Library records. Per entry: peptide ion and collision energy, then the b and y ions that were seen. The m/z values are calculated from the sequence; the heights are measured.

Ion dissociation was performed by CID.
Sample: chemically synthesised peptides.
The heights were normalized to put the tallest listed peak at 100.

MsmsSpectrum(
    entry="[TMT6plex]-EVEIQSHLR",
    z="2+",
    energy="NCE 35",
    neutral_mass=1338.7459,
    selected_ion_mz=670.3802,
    mz_array=[288.203, 359.213, 377.222, 425.262, 458.281, 491.277, 512.294, 526.782, 583.324, 587.324, 640.353, 700.408, 753.437, 828.466, 882.479, 915.498, 981.548, 1052.557, 1165.641],
    intensity_array=[10.0, 70.0, 1.0, 12.0, 37.0, 2.0, 69.0, 52.0, 46.0, 100.0, 100.0, 29.0, 93.0, 48.0, 56.0, 47.0, 91.0, 32.0, 44.0],
    ion=["y2", "b1", "y6(2+)", "y3", "b2", "y8(2+)", "y4", "b7(2+)", "b8(2+)", "b3", "y5", "b4", "y6", "b5", "y7", "b6", "y8", "b7", "b8"]
)

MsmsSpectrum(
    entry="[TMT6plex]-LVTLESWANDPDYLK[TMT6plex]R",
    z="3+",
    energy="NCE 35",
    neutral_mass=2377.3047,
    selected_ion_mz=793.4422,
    mz_array=[343.254, 404.766, 442.323, 510.806, 543.370, 656.454, 660.859, 753.899, 785.497, 797.415, 808.524, 872.529, 918.478, 969.002, 1018.536, 1020.604, 1058.608, 1102.604, 1129.646, 1243.688, 1358.715, 1570.795],
    intensity_array=[3.0, 32.0, 3.0, 100.0, 2.0, 3.0, 1.0, 2.0, 3.0, 2.0, 2.0, 3.0, 2.0, 3.0, 3.0, 6.0, 1.0, 4.0, 2.0, 1.0, 26.0, 3.0],
    ion=["b1", "y4(2+)", "b2", "y6(2+)", "b3", "b4", "y9(2+)", "y10(2+)", "b5", "y11(2+)", "y4", "b6", "y13(2+)", "y14(2+)", "y15(2+)", "y6", "b7", "b15(2+)", "b8", "b9", "b10", "b12"]
)

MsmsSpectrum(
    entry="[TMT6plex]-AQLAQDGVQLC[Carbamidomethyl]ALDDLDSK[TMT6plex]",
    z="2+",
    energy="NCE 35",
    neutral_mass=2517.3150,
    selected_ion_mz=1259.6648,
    mz_array=[376.276, 429.266, 463.308, 542.350, 578.335, 613.387, 691.419, 741.446, 806.446, 856.473, 913.494, 921.473, 1012.562, 1034.557, 1105.594, 1140.621, 1265.625, 1378.708, 1413.736, 1484.773, 1506.767, 1597.857, 1605.836, 1662.857, 1712.884, 1777.884, 1827.911, 1905.943, 1940.995, 1976.980],
    intensity_array=[2.0, 14.0, 47.0, 16.0, 6.0, 17.0, 27.0, 15.0, 36.0, 100.0, 17.0, 15.0, 27.0, 11.0, 16.0, 25.0, 4.0, 18.0, 9.0, 7.0, 11.0, 8.0, 3.0, 70.0, 20.0, 9.0, 18.0, 3.0, 3.0, 7.0],
    ion=["y1", "b2", "y2", "b3", "y3", "b4", "y4", "b5", "y5", "b6", "b7", "y6", "b8", "y7", "y8", "b9", "y9", "y10", "b11", "b12", "y11", "b13", "y12", "y13", "b14", "y14", "b15", "y15", "b16", "y16"]
)

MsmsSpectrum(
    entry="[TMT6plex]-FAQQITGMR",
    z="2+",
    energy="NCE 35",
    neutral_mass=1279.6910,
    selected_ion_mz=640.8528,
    mz_array=[289.160, 306.159, 353.189, 363.181, 377.239, 448.276, 464.229, 576.334, 577.313, 704.393, 705.371, 817.477, 833.430, 904.467, 918.525, 975.546, 1106.587],
    intensity_array=[7.6, 1.3, 6.3, 10.1, 55.7, 38.0, 24.0, 41.8, 22.8, 74.7, 35.4, 69.6, 36.7, 100.0, 50.6, 36.7, 41.8],
    ion=["y5(2+)", "y2", "y6(2+)", "y3", "b1", "b2", "y4", "b3", "y5", "b4", "y6", "b5", "y7", "y8", "b6", "b7", "b8"]
)

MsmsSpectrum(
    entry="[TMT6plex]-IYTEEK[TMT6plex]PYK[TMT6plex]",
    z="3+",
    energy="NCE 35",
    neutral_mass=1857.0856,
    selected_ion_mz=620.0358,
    mz_array=[343.254, 376.276, 497.328, 506.318, 539.339, 561.850, 607.365, 611.858, 626.371, 636.392, 660.384, 676.895, 736.408, 741.916, 758.427, 865.450, 993.650, 1222.708],
    intensity_array=[19.6, 19.6, 82.6, 15.2, 2.2, 45.7, 8.7, 71.7, 2.2, 54.3, 2.2, 30.4, 17.4, 13.0, 100.0, 34.8, 6.5, 4.3],
    ion=["b1", "y1", "y4(2+)", "b2", "y2", "y5(2+)", "b3", "b6(2+)", "y6(2+)", "y3", "b7(2+)", "y7(2+)", "b4", "b8(2+)", "y8(2+)", "b5", "y4", "b6"]
)

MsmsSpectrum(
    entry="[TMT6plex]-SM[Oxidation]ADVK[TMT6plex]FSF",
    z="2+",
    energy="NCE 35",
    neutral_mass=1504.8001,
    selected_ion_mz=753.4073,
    mz_array=[317.202, 400.187, 464.238, 521.792, 535.275, 553.818, 595.310, 627.352, 650.302, 670.868, 757.445, 856.513, 971.540, 1042.577, 1189.612],
    intensity_array=[9.0, 4.0, 4.0, 27.0, 4.0, 19.0, 32.0, 28.0, 51.0, 35.0, 7.0, 100.0, 10.0, 11.0, 6.0],
    ion=["b1", "y3", "b2", "y7(2+)", "b3", "b6(2+)", "y8(2+)", "b7(2+)", "b4", "b8(2+)", "y4", "y5", "y6", "y7", "y8"]
)

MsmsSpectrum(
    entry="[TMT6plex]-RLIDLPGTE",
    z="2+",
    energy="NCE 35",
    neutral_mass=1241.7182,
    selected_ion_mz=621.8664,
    mz_array=[249.108, 306.130, 364.237, 386.271, 403.182, 420.779, 469.305, 497.816, 499.355, 516.266, 548.340, 612.439, 727.466, 840.550, 994.625, 1095.672],
    intensity_array=[6.0, 2.0, 57.0, 6.0, 33.0, 19.0, 9.0, 23.0, 7.0, 54.0, 31.0, 34.0, 100.0, 42.0, 5.0, 2.0],
    ion=["y2", "y3", "b4(2+)", "b1", "y4", "b5(2+)", "b6(2+)", "b7(2+)", "b2", "y5", "b8(2+)", "b3", "b4", "b5", "b7", "b8"]
)

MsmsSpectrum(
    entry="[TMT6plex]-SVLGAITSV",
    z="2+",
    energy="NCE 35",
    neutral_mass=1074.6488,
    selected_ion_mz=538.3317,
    mz_array=[205.118, 306.166, 416.271, 419.250, 490.287, 529.355, 657.413, 660.393, 770.497, 871.545],
    intensity_array=[21.4, 42.8, 7.1, 17.9, 3.6, 32.2, 25.0, 3.6, 100.0, 57.1],
    ion=["y2", "y3", "b2", "y4", "y5", "b3", "b5", "y7", "b6", "b7"]
)

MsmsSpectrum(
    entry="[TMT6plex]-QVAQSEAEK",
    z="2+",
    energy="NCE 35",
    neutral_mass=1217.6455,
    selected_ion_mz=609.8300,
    mz_array=[276.155, 282.137, 346.167, 347.193, 358.229, 381.685, 431.219, 457.297, 476.235, 528.334, 563.267, 656.393, 691.326, 743.425, 762.363, 861.431, 872.468, 943.505, 1072.547],
    intensity_array=[28.6, 4.8, 4.8, 42.8, 14.3, 19.0, 9.5, 38.1, 14.3, 66.7, 81.0, 100.0, 4.8, 28.6, 23.8, 19.0, 81.0, 61.9, 85.7],
    ion=["y2", "y5(2+)", "y6(2+)", "y3", "b1", "y7(2+)", "y8(2+)", "b2", "y4", "b3", "y5", "b4", "y6", "b5", "y7", "y8", "b6", "b7", "b8"]
)

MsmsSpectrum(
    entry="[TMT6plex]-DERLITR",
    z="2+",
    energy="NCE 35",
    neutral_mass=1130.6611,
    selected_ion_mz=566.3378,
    mz_array=[175.119, 276.167, 329.722, 345.197, 372.216, 389.251, 394.243, 428.758, 474.240, 479.282, 502.335, 630.341, 658.436, 743.425, 787.478, 856.509, 957.557],
    intensity_array=[5.0, 3.0, 9.0, 68.0, 4.0, 2.0, 100.0, 6.0, 16.0, 23.0, 14.0, 4.0, 12.0, 3.0, 56.0, 4.0, 10.0],
    ion=["y1", "y2", "y5(2+)", "b1", "b4(2+)", "y3", "y6(2+)", "b5(2+)", "b2", "b6(2+)", "y4", "b3", "y5", "b4", "y6", "b5", "b6"]
)

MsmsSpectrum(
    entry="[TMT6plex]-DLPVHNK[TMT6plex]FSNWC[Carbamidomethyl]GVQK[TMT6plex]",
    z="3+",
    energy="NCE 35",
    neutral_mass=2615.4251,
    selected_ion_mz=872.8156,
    mz_array=[345.197, 376.276, 410.731, 453.256, 458.281, 504.334, 555.334, 560.792, 603.403, 604.308, 631.885, 654.402, 660.424, 677.842, 705.419, 748.935, 791.461, 805.956, 820.455, 856.471, 898.996, 905.504, 913.493, 979.011, 982.022, 1006.534, 1007.522, 1031.557, 1057.056, 1080.083, 1120.577, 1136.625, 1207.609, 1262.762, 1354.677, 1409.831, 1711.935],
    intensity_array=[34.8, 19.6, 1.1, 1.1, 21.7, 14.1, 6.5, 1.1, 6.5, 9.8, 16.3, 14.1, 22.8, 3.3, 20.7, 5.4, 16.3, 23.9, 45.7, 12.0, 15.2, 10.9, 33.7, 4.3, 39.1, 19.6, 17.4, 6.5, 7.6, 100.0, 21.7, 57.6, 16.3, 1.1, 9.8, 2.2, 1.1],
    ion=["b1", "y1", "y5(2+)", "b6(2+)", "b2", "y2", "b3", "y7(2+)", "y3", "y8(2+)", "b7(2+)", "b4", "y4", "y9(2+)", "b8(2+)", "b9(2+)", "b5", "b10(2+)", "y5", "y10(2+)", "b11(2+)", "b6", "y11(2+)", "b12(2+)", "y12(2+)", "y6", "b13(2+)", "y13(2+)", "b14(2+)", "y14(2+)", "y7", "y15(2+)", "y8", "b7", "y9", "b8", "y10"]
)